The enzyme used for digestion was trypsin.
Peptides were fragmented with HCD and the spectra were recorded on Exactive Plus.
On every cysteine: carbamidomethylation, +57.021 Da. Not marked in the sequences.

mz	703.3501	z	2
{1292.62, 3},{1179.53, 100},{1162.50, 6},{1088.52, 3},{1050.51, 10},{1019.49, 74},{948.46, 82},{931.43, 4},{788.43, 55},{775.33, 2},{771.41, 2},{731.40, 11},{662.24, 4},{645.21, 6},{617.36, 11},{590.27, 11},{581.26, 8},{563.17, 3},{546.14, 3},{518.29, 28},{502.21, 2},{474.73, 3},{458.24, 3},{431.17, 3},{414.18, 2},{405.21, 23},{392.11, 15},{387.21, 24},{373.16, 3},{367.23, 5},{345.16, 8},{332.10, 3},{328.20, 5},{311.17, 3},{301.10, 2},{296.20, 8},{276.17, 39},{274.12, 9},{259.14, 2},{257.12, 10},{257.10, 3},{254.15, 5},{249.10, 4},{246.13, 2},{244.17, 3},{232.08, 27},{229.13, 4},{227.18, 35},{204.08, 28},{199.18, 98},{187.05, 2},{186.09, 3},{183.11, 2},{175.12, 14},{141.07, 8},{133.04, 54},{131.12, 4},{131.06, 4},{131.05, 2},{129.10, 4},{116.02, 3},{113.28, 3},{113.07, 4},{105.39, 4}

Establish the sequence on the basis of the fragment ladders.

The precursor ion (m/z 703.3501, charge 2+) has a neutral mass of 1404.686 Da.

From a start of water plus a proton (19.018), the y ions read from the C-terminal end:
y1 175.12: +156.10 = R
y2 276.17: +101.05 = T
y3 405.21: +129.04 = E
y4 518.29: +113.08 = L/I
y5 617.36: +99.07 = V
y6 731.40: +114.04 = N
y7 788.43: +57.03 = G
y8 948.46: +160.03 = C(+57.02)
y9 1019.49: +71.03 = A
y10 1179.53: +160.04 = C(+57.02)
y11 1292.62: +113.09 = L/I
Step from the last y ion to MH+: 113.07 = L/I

Reading from the N-terminal end, the b series starts at a proton (1.007):
b2 227.18: +226.17 = maybe L/I + L/I
b3 387.21: +160.03 = C(+57.02)
b4 458.24: +71.03 = A

matched_peptide = IICACGNVIETR; calculated_mass = 1404.685 Da. Telling L from I takes more than these masses.

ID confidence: high, 99%
Identified fragments: 175.12 (y1), 276.17 (y2), 405.21 (y3), 518.29 (y4), 617.36 (y5), 731.40 (y6), 788.43 (y7), 948.46 (y8), 474.73 (y8^2+), 1019.49 (y9), 1179.53 (y10), 590.27 (y10^2+), 1292.62 (y11), 227.18 (b2), 387.21 (b3), 458.24 (b4), 259.14 (y2-17), 771.41 (y7-17), 931.43 (y8-17), 1162.50 (y10-17), 581.26 (y10-18^2+), 199.18 (a2), 204.08 (int. CA-28), 232.08 (int. CA), 246.13 (int. IC-28), 274.12 (int. IC), 332.10 (int. CGN), 345.16 (int. ICA), 392.11 (int. CAC), 431.17 (int. CGNV), 133.04 (imm C(cam))